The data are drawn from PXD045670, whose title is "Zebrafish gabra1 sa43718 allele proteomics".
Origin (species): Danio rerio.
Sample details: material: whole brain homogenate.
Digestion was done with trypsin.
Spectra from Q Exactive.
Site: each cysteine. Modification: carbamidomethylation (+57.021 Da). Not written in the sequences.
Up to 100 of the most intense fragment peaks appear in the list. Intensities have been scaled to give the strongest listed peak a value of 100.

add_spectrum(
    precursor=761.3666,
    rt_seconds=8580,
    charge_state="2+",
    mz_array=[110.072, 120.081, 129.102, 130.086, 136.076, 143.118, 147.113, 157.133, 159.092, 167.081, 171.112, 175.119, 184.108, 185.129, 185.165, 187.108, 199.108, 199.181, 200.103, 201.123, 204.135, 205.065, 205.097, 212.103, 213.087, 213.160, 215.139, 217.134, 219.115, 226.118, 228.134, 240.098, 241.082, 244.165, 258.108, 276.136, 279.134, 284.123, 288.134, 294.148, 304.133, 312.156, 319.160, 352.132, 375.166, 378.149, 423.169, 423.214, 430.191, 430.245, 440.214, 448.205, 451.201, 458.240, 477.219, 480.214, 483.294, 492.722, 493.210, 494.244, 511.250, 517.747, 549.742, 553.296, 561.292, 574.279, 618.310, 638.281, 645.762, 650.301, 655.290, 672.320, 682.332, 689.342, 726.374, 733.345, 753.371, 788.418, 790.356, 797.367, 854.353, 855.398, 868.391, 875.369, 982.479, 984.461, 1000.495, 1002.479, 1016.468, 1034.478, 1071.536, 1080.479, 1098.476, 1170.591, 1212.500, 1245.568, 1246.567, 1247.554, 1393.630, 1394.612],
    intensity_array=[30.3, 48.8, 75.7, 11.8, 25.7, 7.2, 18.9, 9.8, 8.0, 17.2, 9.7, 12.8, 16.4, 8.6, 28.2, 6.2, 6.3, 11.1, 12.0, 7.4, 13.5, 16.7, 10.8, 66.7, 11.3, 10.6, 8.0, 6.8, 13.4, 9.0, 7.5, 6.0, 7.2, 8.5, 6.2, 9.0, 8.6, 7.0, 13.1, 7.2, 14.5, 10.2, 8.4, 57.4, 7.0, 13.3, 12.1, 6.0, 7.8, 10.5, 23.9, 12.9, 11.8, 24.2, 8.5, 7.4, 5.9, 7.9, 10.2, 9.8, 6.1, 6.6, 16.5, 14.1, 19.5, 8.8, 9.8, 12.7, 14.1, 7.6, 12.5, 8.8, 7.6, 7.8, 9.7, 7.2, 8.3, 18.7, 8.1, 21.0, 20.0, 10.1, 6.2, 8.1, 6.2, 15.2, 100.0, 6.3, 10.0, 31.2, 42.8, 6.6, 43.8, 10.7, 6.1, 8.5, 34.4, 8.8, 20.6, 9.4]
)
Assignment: FGM(+15.99)VAPDVQIEDGK (confidence 0.99)
Mods: oxidation on M3 | Elemental formula: C66H104N16O23S | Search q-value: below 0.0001 | Order not fixed by the main ion series: F1-G2, P6-D7
Marked peaks: [(120.081, "immonium F"), (129.102, "y1-H2O"), (130.086, "y1-NH3"), (147.113, "y1"), (187.108, "y2-NH3"), (204.135, "y2"), (205.097, "b2"), (284.123, "int(APD)"), (288.134, "b3-CH4SO"), (304.133, "int(GM(+15.99)V)"), (312.156, "int(PDV)"), (319.160, "y3"), (352.132, "b3"), (430.191, "y4-H2O"), (440.214, "int(PDVQ)"), (448.205, "y4"), (451.201, "b4"), (458.240, "b5-CH4SO"), (553.296, "int(PDVQI)"), (561.292, "y5"), (672.320, "y6-NH3"), (689.342, "y6"), (788.418, "y7"), (982.479, "y9-H2O"), (1000.495, "y9"), (1071.536, "y10"), (1170.591, "y11")]